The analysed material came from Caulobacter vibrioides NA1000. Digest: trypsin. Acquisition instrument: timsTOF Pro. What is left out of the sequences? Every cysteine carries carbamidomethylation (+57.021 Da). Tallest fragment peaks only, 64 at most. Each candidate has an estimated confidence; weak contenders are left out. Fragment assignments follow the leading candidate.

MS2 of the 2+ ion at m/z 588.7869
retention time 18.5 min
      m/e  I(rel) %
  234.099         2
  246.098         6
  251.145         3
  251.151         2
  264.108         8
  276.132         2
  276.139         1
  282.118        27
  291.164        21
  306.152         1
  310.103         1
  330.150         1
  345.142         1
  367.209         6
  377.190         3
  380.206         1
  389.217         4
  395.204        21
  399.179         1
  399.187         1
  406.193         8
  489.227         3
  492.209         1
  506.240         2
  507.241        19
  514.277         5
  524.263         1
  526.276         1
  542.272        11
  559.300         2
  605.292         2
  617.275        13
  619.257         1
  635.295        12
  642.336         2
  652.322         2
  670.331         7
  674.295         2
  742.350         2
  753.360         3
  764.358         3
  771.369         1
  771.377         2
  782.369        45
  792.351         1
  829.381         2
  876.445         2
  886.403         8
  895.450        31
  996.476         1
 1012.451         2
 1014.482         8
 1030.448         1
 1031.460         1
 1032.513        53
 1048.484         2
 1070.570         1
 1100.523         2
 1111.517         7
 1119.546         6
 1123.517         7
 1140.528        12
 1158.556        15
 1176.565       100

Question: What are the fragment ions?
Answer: 291.16 -> y3 +SGK; 406.19 -> y4 +D; 507.24 -> y5 +T; 635.30 -> y6 +Q; 782.37 -> y7 +F; 895.45 -> y8 +L; 1032.51 -> y9 +H; 1119.55 -> y10 +S; 282.12 -> b3 +GSH; 395.20 -> b4 +L; 542.27 -> b5 +F; 670.33 -> b6 +Q; 771.38 -> b7 +T; 886.40 -> b8 +D; 1030.45 -> b10 +SG; 489.23 -> y5-H2O; 764.36 -> y7-H2O; 264.11 -> b3-H2O; 377.19 -> b4-H2O; 524.26 -> b5-H2O; 652.32 -> b6-H2O; 753.36 -> b7-H2O; 1012.45 -> b10-H2O; 367.21 -> a4; 514.28 -> a5; 642.34 -> a6; 1176.57 -> p; 251.15 -> int HL; 276.13 -> int FQ; 345.14 -> int QTD; 389.22 -> int LFQ; 492.21 -> int FQTD; 526.28 -> int HLFQ; 1031.46 -> b10 13C

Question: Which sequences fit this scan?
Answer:
  GSHLFQTDSGK	confident